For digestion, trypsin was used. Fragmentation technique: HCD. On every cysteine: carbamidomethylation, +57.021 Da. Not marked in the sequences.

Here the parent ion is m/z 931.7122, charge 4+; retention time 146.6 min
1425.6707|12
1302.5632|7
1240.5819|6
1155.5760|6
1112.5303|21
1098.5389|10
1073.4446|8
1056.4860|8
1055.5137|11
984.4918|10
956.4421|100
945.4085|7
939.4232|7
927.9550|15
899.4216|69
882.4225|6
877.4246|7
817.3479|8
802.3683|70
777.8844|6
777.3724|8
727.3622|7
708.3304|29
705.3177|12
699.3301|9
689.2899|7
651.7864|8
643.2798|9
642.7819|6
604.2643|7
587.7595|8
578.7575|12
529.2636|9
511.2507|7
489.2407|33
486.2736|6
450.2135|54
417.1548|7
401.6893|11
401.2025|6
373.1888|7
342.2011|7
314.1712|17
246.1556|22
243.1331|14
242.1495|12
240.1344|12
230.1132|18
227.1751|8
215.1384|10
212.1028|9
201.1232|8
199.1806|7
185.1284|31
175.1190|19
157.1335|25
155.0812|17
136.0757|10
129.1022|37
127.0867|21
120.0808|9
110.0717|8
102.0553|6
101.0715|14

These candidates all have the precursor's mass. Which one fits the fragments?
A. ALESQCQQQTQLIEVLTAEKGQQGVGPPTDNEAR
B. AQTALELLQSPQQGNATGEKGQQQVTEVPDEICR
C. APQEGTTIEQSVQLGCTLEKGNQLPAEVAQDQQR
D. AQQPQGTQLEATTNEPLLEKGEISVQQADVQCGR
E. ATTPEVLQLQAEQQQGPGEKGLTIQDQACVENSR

A, ALESQCQQQTQLIEVLTAEKGQQGVGPPTDNEAR.

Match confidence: 99%
Assigned peaks: Q immonium 101.07; E immonium 102.06; internal GP-CO 127.09; internal GP 155.08; a2 157.13; y1 175.12; b2 185.13; internal LI-CO 199.18; internal QT-H2O 212.10; internal LT 215.14; internal LI 227.18; internal QT 230.11; internal QL 242.15; internal LE 243.13; y2 246.16; b3 314.17; internal IEV 342.20; b4 401.20; y7 2+ 401.69; internal QCQ 417.15; y8 2+ 450.21; y4 489.24; b5-H2O 511.25; b5 529.26; y5 604.26; b6 689.29; y6 705.32; y7 802.37; b7 817.35; y17 2+ 877.42; y8 899.42; y18 2+ 927.96; y9-NH3 939.42; b8 945.41; y9 956.44; y19 2+ 984.49; y10 1055.51; y21 2+ 1098.54; y11 1112.53; y12 1240.58; b11 1302.56; y14 1425.67